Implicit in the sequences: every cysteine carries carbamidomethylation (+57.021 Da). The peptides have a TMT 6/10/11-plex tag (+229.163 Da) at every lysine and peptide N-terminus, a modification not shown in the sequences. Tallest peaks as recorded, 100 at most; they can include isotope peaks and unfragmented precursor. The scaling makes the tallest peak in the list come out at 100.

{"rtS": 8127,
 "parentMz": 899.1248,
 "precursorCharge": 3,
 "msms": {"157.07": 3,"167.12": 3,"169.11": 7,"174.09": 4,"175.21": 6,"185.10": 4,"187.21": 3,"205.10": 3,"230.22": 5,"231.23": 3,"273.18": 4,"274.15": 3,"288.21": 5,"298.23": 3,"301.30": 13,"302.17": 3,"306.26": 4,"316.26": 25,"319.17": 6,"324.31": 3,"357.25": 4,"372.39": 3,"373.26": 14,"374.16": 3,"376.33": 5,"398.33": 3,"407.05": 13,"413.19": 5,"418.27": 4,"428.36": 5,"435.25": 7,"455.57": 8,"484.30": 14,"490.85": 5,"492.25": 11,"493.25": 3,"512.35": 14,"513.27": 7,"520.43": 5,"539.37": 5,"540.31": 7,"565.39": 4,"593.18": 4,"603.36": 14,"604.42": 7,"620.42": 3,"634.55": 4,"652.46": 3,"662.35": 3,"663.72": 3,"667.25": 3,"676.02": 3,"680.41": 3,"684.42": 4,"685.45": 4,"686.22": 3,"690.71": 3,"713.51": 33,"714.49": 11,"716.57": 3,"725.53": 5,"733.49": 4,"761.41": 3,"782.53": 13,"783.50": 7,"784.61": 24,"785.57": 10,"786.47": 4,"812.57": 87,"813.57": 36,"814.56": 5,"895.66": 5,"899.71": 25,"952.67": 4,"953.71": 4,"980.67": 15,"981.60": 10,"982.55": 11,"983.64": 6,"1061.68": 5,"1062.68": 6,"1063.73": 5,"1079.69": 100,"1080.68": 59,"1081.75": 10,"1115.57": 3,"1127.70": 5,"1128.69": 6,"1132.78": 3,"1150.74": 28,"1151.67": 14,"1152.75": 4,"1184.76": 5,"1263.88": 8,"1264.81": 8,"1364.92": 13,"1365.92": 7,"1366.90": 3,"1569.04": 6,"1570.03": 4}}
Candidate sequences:
- APPW(diox)VPAM(ox)GFTLAPSLGCFVGSR	0.85
Modifications: dioxidation on W4 and oxidation on M8
Molecular formula: C120[13C]4H188N29[15N]O33S2
Precursor error: +0.9 ppm
Share of listed intensity explained: 59%
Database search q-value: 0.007
Precursor neutral mass: 2694.353 Da
Interpreted peaks:
  175.21 y1
  301.30 b1
  398.33 b2
  407.05 b5(2+)
  418.27 y4
  565.39 y5
  713.51 b4
  714.49 b4 M+1
  725.53 y6
  782.53 y7
  783.50 y7 M+1
  784.61 a5
  812.57 b5
  813.57 b5 M+1
  895.66 y8
  952.67 a7
  980.67 b7
  981.60 b7 M+1
  982.55 y9
  983.64 y9 M+1
  1061.68 y10-H2O
  1079.69 y10
  1080.68 y10 M+1
  1127.70 b8
  1150.74 y11
  1151.67 y11 M+1
  1184.76 b9
  1263.88 y12
  1364.92 y13
  1365.92 y13 M+1
  1569.04 y15
  1570.03 y15 M+1

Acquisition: The material is from Homo sapiens. The protein sample was treated with trypsin for digestion. MS2 spectra: HCD, acquired on Orbitrap Fusion. Fragment masses are of low resolution, good to about 0.5 m/z.